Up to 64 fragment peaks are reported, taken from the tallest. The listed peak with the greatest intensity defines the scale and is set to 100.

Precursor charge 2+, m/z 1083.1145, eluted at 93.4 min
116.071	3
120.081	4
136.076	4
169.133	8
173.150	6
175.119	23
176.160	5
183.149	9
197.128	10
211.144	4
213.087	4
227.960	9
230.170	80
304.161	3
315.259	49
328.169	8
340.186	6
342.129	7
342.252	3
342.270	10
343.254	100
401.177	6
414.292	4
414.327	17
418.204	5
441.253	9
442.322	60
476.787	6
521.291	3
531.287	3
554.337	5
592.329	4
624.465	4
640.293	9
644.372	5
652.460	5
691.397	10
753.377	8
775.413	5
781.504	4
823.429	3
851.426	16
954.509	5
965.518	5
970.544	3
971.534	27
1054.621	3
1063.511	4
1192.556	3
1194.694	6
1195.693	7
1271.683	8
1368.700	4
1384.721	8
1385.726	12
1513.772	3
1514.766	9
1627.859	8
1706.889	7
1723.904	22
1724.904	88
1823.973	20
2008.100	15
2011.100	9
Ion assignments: y1 +R (175.119) | y2 +E (304.161) | y3 +N (418.204) | y4 +L (531.287) | y5 +L (644.372) | y6 +M (775.413) | y8 +PV (971.534) | y12 (1384.721) | y13 +E (1513.772) | y15 +PL (1723.904) | b1 +(tmt)-I (343.254) | b2 +V (442.322) | b4 +PL (652.460) | b5 +E (781.504) | b9 (1194.694) | y3-17 (401.177) | y8-17 (954.509) | y15-17 (1706.889) | a1 (315.259) | a2 (414.327) | a4 (624.465) | int. VP-28 (169.133) | int. PL-28 (183.149) | int. VP (197.128) | int. PL (211.144) | int. PVM (328.169) | int. PLE (340.186) | int. IPVM (441.253) | int. PVMLL (554.337) | int. PLENGE (640.293) | intact tag (230.170) | b9 isotope (1195.693) | y12 isotope (1385.726)
Candidate: (tmt)-IVPLENGEIPVMLLNER
How sure: almost certain
Alternative assignments: -
Elemental formula: C94[13C]4H166N23[15N]O28S; Calculated monoisotopic mass: 2164.2129 Da; Precursor mass error: +0.7 ppm; Matched intensity: 65%; Bond coverage: 11 of 16; Order not fixed by the main ion series: P3-L4, N6-I9, P10-V11

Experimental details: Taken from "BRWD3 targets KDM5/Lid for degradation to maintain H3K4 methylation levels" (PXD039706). The material is from Drosophila melanogaster. Sample details: material: embryos; time: 18-24 h after egg laying; extract: anti-HA immunoprecipitation; mixed conditions: BRWD3-HA IP and Oregon-R control IP, 3 replicates each. Enzymatic digestion was performed using trypsin. Note that the data were acquired on Orbitrap Fusion with HCD fragmentation.